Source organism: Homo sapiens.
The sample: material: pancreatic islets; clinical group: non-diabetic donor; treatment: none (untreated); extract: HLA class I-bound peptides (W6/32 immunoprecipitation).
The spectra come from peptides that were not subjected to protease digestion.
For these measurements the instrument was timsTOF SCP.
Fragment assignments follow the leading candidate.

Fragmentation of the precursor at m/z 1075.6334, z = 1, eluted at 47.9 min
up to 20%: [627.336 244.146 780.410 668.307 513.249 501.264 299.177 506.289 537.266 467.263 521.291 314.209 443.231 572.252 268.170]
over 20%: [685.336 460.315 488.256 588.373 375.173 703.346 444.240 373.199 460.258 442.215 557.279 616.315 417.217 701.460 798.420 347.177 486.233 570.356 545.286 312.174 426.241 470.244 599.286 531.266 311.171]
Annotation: SLL internal at 314.209; a4 at 347.177; b4 at 375.173; TAML internal at 417.217; a5 at 460.258; y4 at 460.315; b5-H2O at 470.244; b5 at 488.256; y5-H2O at 570.356; y5 at 588.373; b6-NH3 at 599.286; b6 at 616.315; b7-H2O at 685.336; y6 at 701.460; b7 at 703.346; b8-H2O at 798.420
Sequence: ATAMLQSLLK
Chance of being right: 0.90
Also possible: none found
Mods: none
Formula: C47H86N12O14S
Theoretical neutral mass: 1074.6107 Da
Share of listed intensity explained: 58%
Taxon: Homo sapiens
Observed mass: 1074.626 Da